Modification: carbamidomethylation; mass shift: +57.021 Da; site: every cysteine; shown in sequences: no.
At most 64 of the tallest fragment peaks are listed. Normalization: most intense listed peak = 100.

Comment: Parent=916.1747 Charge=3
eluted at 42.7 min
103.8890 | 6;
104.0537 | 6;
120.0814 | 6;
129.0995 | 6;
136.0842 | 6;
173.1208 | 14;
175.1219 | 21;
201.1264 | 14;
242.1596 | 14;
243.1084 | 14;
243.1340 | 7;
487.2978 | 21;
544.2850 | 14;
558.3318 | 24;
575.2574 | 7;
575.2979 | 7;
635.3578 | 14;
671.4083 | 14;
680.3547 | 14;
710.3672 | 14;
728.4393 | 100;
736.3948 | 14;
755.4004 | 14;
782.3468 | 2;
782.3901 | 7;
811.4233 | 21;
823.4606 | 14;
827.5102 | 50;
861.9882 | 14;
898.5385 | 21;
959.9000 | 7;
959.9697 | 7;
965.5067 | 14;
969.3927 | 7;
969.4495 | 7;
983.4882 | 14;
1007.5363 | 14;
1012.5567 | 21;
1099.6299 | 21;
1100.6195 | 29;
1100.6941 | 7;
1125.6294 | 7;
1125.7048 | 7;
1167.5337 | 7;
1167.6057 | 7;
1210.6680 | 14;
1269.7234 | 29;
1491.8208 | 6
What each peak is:
175.1219,y1 +R
487.2978,y4 +LAQ
558.3318,y5 +A
671.4083,y6 +L
728.4393,y7 +G
827.5102,y8 +V
898.5385,y9 +A
1099.6299,y11 +SN
1269.7234,y13 +GI
635.3578,y13^2
823.4606,b8
1007.5363,b10-H2O
201.1264,a2
243.1084,int GQG
243.1340,int IE
Suggested sequence: LDVPGIEVTTGPLGQGISNAVGLALAQR
Assignment confidence: 90%
Next best: none in contention
Modifications: none
Formula: C120H204N34O39
Calculated monoisotopic mass: 2745.5025 Da
Mass error: -0.1 ppm
Intensity explained: 52%
Backbone bonds with an ion: 10 of 27
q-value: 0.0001
Measured neutral mass: 2745.502 Da
Order not shown by the fragments: L1-V8, T9-Q15, G16-I17, S18-N19, L25-Q27

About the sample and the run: Sample details: organism: Schwanniomyces etchellsii; strain: CECT 11406; material: yeast cells. Proteins were subjected to digestion with trypsin. Mass spectrometer: TripleTOF 6600+.